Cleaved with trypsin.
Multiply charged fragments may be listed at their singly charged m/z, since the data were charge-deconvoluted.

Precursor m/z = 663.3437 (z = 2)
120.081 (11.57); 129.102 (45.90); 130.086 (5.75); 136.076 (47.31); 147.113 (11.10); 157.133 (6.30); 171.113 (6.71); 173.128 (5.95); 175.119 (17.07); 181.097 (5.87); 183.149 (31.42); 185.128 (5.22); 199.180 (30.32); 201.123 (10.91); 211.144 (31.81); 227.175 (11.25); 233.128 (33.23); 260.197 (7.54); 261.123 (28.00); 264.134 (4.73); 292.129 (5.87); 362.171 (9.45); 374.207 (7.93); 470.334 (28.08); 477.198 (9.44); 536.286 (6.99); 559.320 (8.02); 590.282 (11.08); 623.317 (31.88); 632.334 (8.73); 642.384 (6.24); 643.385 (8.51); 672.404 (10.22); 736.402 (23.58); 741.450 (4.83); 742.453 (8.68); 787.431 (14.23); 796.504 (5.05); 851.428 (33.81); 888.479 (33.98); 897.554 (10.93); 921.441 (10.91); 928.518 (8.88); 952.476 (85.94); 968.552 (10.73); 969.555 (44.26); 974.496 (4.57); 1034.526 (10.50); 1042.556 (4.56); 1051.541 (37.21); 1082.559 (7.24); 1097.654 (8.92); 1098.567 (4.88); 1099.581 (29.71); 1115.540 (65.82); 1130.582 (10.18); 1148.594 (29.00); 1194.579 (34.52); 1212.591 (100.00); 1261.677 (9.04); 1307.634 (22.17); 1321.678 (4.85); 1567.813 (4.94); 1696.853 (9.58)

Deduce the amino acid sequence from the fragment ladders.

Charge 2+ and m/z 663.3437 put the neutral mass of the precursor at 1324.673 Da.

y ions in order from the C-terminus, measured from water plus a proton (19.018):
y1 175.119: +156.101 = R
y? 536.286: +361.167 = a stretch that the mass alone does not identify
y? 623.317: +87.031 = S
y? 736.402: +113.085 = L/I
y? 851.428: +115.026 = D
y? 952.476: +101.048 = T
y? 1115.540: +163.064 = Y
y? 1212.591: +97.051 = P
Remaining mass between the last y ion and MH+: 113.09 = L/I

b series from the N-terminal end, starting value H+ (1.007):
b2 211.144: +210.137 = a mass that would fit L/I + P
b3 374.207: +163.063 = Y
b5 590.282: +216.075 = a mass that would fit D + T, or E + S

These steps get as far as LPYTDLS(361.167 Da)R, leaving the gaps open. Leu and Ile weigh the same, so both are written L.

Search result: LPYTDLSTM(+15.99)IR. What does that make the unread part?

TM(+15.99)I accounts for the 361.167 gap (calc. 361.167).
The peptide's calculated mass is 1324.670 Da.

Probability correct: 99%
Labelled peaks: 136.076 [Imm-Y], 173.128 [internal LS-CO], 175.119 [y1+], 183.149 [a2+], 201.123 [internal LS], 211.144 [b2+], 233.128 [internal PY-CO], 261.123 [internal PY], 362.171 [internal PYT], 374.207 [b3+], 477.198 [internal PYTD], 536.286 [y4+], 559.320 [y5-CH4SO+], 590.282 [b5+], 623.317 [y5+], 672.404 [y6-CH4SO+], 736.402 [y6+], 787.431 [y7-CH4SO+], 851.428 [y7+], 888.479 [y8-CH4SO+], 952.476 [y8+], 1051.541 [y9-CH4SO+], 1115.540 [y9+], 1148.594 [y10-CH4SO+], 1194.579 [y10-H2O+], 1212.591 [y10+]